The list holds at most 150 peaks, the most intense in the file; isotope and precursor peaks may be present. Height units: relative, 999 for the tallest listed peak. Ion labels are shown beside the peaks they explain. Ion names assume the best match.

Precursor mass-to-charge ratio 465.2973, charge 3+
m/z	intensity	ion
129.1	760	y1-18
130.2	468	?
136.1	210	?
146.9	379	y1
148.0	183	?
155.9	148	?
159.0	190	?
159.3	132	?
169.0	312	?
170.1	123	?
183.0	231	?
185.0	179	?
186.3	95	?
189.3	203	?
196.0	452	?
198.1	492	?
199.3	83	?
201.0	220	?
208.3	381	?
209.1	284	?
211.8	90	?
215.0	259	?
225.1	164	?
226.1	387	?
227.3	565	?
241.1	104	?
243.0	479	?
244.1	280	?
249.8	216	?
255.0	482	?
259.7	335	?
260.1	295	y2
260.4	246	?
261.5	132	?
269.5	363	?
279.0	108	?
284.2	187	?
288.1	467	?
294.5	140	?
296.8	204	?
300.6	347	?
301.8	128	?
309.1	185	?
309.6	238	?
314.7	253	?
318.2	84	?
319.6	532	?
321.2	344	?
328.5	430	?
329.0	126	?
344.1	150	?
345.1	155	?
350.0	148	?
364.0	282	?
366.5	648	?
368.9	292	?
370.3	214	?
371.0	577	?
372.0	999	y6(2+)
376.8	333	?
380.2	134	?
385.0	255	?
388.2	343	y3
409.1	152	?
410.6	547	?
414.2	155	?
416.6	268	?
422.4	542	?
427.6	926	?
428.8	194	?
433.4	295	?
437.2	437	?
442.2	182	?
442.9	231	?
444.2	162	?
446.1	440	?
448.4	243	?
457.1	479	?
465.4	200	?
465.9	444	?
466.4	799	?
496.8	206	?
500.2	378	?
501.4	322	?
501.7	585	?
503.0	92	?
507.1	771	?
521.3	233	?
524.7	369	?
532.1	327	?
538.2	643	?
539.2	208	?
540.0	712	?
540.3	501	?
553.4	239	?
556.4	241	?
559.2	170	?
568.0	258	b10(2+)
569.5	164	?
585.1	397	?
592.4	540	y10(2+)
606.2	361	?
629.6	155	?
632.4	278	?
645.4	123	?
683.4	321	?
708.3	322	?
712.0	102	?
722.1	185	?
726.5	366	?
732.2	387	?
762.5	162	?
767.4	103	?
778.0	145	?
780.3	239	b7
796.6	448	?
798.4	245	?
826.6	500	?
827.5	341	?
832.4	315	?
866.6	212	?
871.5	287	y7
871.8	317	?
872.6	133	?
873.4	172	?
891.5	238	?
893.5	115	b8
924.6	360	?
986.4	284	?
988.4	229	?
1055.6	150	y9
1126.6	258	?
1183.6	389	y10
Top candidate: IPQALEKILQLK
Assignment confidence: 99%
PTMs: none
Chemical formula: C65H116N16O17
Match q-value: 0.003
Organism: Homo sapiens
Neutral mass: 1392.870 Da
Stretches of unproven order: I1-P2, A4-L5

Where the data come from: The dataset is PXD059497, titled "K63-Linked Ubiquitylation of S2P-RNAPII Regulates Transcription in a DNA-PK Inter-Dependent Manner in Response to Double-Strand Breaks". Sampled organism(s): Homo sapiens. Sample conditions: strain: U2OS; material: cell lysate immunoprecipitate; treatment: neocarzinostatin; time: 2 h; antibody: control IgG; extract: immunoprecipitation, on-bead digestion. Proteins were cut into peptides with trypsin. How were the spectra acquired? On Orbitrap Fusion Lumos, using HCD. Fragment tolerance: 0.5 m/z.